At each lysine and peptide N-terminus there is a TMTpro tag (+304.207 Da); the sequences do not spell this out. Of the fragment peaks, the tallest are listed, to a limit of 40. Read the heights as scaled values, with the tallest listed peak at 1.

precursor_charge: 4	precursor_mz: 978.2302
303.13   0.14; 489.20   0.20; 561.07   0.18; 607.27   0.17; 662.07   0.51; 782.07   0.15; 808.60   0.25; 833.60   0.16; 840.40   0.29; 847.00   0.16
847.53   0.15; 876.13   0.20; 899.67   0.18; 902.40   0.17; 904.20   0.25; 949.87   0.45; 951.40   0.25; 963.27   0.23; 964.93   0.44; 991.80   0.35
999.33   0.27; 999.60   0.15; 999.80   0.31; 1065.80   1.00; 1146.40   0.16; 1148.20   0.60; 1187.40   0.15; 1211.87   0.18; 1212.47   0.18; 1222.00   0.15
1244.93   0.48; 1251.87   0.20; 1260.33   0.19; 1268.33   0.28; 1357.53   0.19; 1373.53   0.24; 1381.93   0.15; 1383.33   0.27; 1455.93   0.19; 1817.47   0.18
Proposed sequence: ADNNFNKEQQN[Deamidated]AFYEILNM[Oxidation]PNLNEEQR as its M+1 isotope - 50%; else ADNN[Deamidated]FNKEQQNAFYEILNM[Oxidation]PNLNEEQR as its M+1 isotope - 35%
From protein: Immunoglobulin G-binding protein A (spa, P38507)
Species: Staphylococcus aureus
Peak annotations (top candidate): b13++ 1065.80; b16++ 1268.33; y8 999.33; y13++ 808.60; y11 1373.53; y15++ or b6-NH3 963.27; y10 1260.33; b19++ 1455.93; b15++ 1211.87; y4 561.07; b10++ 899.67; y7 902.40; y9 1146.40; b18++ 1381.93; y2 303.13

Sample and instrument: Origin (species): Homo sapiens. Sample conditions: material: pluripotent stem cell chromatin; extract: anti-PCGF3+5 chromatin immunoprecipitation (RIME). Protease used: trypsin. Precursors were fragmented using CID; instrument: Orbitrap Fusion Lumos. Expect fragment mass errors of up to 0.5 m/z.